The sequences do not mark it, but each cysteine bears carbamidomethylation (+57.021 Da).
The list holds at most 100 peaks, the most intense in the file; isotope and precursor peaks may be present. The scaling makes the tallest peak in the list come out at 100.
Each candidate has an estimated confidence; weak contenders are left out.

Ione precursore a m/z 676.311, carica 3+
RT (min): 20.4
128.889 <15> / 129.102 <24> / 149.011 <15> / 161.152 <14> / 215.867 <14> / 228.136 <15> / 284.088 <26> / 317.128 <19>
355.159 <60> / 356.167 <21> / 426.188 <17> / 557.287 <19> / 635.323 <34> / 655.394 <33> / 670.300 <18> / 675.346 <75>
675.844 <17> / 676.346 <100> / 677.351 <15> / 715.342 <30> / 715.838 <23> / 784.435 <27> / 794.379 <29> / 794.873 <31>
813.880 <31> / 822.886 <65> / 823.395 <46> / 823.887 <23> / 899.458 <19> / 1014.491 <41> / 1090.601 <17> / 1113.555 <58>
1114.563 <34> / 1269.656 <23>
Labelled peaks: 129.102 (y1-H2O), 284.088 (b3), 317.128 (int CGV), 557.287 (y10^2), 635.323 (y12^2), 655.394 (y6), 670.300 (prec-H2O^3), 715.342 (y13^2), 715.838 (y13^2 13C), 784.435 (y7), 794.379 (y15^2), 813.880 (y16-H2O^2), 822.886 (y16^2), 823.395 (y16^2 13C), 899.458 (y8), 1014.491 (y9), 1113.555 (y10), 1114.563 (y10 13C), 1269.656 (y12)
Proposed peptides:
1. [Gln->pyro-Glu]-QGDVGGTCGVVDDEPRPTGK (near certain, 99%)
Modified residues: cyclisation to pyroglutamate on the N-terminus
Molecular formula: C82H131N25O33S
Monoisotopic mass: 2025.9062 Da
Explained intensity: 57%
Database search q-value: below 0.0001
From protein: A disintegrin and metalloproteinase with thrombospondin motifs 1 (ADAMTS1, Q9UHI8)
Precursor neutral mass: 2025.911 Da
Order taken from the database: Q1-D3, G6-T7, G9-V10, P15-K20

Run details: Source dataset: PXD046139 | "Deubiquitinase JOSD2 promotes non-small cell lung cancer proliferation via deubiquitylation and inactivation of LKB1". Sample organism: Homo sapiens. Digestion protease: trypsin. Run on Q Exactive Plus, fragmented with HCD.